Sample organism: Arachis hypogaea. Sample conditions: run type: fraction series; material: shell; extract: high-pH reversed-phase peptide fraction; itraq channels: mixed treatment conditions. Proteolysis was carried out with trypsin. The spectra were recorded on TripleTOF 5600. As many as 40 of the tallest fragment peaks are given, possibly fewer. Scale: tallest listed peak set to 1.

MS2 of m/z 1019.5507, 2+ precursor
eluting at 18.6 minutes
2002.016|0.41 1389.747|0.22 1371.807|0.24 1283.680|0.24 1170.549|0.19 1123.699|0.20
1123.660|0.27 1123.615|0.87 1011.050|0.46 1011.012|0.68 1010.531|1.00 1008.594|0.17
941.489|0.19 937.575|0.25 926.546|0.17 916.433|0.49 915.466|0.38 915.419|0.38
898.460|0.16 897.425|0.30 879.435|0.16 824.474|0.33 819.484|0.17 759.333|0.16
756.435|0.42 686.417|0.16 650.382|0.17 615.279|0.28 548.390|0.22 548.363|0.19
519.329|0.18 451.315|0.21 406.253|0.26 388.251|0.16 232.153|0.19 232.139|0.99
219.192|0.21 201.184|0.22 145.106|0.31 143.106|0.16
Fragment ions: y2 +GR at 232.139 | y6 at 615.279 | y9 +GSR at 915.419 | b1 +(+304.21)-T at 406.253 | b5 at 824.474 | b6 +I at 937.575 | b7 +A at 1008.594 | b8 +D at 1123.615 | y9-H2O at 897.425 | p-H2O^2+ at 1010.531 | p-NH3^2+ at 1011.012
Top hit: (+304.21)-TLSFAIADGSRPGNDGR
Certainty: 90%
PTMs: an iTRAQ 8-plex tag on the N-terminus
Chemical formula: C79[13C]7H140N27[15N]O29
Calculated mass: 2037.0546 Da
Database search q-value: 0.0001
Order not fixed by the main ion series: L2-A5, G9-R11, P12-D15, G16-R17